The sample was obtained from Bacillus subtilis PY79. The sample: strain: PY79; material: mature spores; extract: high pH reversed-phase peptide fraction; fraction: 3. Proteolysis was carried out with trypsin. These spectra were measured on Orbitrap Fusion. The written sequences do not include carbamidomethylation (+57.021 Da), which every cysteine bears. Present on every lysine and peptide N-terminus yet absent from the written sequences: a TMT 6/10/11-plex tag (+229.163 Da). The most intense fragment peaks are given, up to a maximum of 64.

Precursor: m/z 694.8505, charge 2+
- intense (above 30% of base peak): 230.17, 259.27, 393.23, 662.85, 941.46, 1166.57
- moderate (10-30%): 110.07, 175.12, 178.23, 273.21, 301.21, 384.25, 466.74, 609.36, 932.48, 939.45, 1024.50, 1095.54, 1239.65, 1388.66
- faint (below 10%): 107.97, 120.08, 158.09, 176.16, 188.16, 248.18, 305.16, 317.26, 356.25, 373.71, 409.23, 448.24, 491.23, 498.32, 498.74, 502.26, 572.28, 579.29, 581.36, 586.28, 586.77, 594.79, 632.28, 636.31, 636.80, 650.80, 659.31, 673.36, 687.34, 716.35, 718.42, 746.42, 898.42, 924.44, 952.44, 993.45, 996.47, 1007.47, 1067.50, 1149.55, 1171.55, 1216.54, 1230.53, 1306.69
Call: AM(+15.99)PQHADAFR - 99%
Mods: oxidation on M2
Formula: C57[13C]4H94N17[15N]O17S
Theoretical neutral mass: 1387.6870 Da
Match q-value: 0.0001
From protein: Manganese-binding lipoprotein MntA (mntA, O34385)
Species: Bacillus subtilis
Neutral mass: 1387.686 Da
Interpreted peaks: 662.85 parent-CH4SO++; 393.23 y3+; 941.46 y8+; 230.17 whole tag; 301.21 b1+; 1024.50 y9-CH4SO+; 175.12 y1+; 609.36 b4-CH4SO+; 932.48 b7-CH4SO+; 273.21 a1+; 384.25 b2-CH4SO+; 110.07 imm. H; 716.35 y6+; 498.74 b7++; 579.29 y5+; 746.42 b5-CH4SO+; 448.24 b2+; 158.09 y1-NH3+; 924.44 y8-NH3+; 120.08 imm. F; 305.16 y2-NH3+; 491.23 y4-NH3+; 673.36 b4+